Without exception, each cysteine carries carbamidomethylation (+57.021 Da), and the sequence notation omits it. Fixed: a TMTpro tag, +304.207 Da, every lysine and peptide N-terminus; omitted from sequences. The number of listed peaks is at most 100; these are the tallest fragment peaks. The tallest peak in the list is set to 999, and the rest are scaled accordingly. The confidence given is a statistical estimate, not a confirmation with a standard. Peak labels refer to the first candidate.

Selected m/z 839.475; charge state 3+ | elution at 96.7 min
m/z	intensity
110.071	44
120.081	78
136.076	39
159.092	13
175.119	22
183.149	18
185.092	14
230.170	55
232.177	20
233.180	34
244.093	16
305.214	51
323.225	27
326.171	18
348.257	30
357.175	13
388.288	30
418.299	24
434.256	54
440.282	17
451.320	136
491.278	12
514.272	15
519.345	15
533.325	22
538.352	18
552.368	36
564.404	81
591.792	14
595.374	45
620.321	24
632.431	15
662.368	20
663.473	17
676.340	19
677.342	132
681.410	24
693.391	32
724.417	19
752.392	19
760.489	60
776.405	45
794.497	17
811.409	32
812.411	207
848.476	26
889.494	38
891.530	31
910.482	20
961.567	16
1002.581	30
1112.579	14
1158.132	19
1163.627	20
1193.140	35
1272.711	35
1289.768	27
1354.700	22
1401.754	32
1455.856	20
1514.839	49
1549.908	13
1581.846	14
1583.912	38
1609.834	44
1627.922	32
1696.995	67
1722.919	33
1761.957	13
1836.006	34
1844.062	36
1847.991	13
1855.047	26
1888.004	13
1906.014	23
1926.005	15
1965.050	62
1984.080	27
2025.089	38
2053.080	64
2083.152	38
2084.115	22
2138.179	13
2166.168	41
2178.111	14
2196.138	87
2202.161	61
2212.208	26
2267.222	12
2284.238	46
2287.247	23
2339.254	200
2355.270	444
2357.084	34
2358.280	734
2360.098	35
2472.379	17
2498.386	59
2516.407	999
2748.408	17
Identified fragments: 451.320 y1 +K; 552.368 y2 +T; 681.410 y3 +E; 794.497 y4 +L; 1401.754 y9; 1514.839 y10 +L; 1627.922 y11 +I; 1855.047 y13 +NL; 1984.080 y14 +E; 2083.152 y15 +V; 434.256 b1 +E; 533.325 b2 +V; 662.368 b3 +E; 776.405 b4 +N; 889.494 b5 +L; 1002.581 b6 +I; 1609.834 b11; 1722.919 b12 +L; 1836.006 b13 +L; 1965.050 b14 +E; 1581.846 a11; 2516.407 precursor; 305.214 tag ion
Candidate sequences:
* EVENLILENTQLLETK, carrying a sodium ion in place of a proton (+21.982 Da) at an undetermined site (low, 40%)

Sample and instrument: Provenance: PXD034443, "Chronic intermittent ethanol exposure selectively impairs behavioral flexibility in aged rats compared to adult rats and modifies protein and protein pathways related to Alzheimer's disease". Sample origin: Rattus norvegicus. Recorded for this sample: material: hippocampus; time: aged (70 weeks old at start); tmt mix: ethanol gavage and water gavage rats; fraction: 22. The proteins underwent trypsin digestion. The mass spectrometer used for acquisition was Q Exactive HF.